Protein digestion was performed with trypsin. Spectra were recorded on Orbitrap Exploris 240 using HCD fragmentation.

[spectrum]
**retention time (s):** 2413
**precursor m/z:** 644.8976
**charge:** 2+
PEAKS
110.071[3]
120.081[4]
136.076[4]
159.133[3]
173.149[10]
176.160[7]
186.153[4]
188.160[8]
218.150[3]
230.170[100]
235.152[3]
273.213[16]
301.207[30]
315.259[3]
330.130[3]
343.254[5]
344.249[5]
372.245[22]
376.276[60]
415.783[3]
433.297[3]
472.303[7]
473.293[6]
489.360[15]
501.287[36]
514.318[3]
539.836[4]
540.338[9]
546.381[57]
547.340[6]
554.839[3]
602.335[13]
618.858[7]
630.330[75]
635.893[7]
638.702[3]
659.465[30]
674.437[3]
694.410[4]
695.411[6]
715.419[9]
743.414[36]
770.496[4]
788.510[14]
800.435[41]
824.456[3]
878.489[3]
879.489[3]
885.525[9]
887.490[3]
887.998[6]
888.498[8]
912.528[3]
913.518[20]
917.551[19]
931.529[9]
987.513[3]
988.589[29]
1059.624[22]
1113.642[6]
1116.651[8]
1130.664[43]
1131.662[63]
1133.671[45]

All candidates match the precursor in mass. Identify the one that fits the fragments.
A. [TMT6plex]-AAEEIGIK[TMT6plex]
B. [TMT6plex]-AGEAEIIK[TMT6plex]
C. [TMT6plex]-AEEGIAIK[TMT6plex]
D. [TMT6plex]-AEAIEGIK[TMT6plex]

[TMT6plex]-AAEEIGIK[TMT6plex] (A).

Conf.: firm
Assignments:
230.170 → whole tag
273.213 → a1
301.207 → b1
330.130 → int(AEE)
344.249 → a2
372.245 → b2
376.276 → y1
473.293 → a3
489.360 → y2
501.287 → b3
546.381 → y3
602.335 → a4
630.330 → b4
635.893 → precursor-H2O++
659.465 → y4
715.419 → a5
743.414 → b5
770.496 → y5-H2O
788.510 → y5
800.435 → b6
885.525 → a7
913.518 → b7
917.551 → y6
988.589 → y7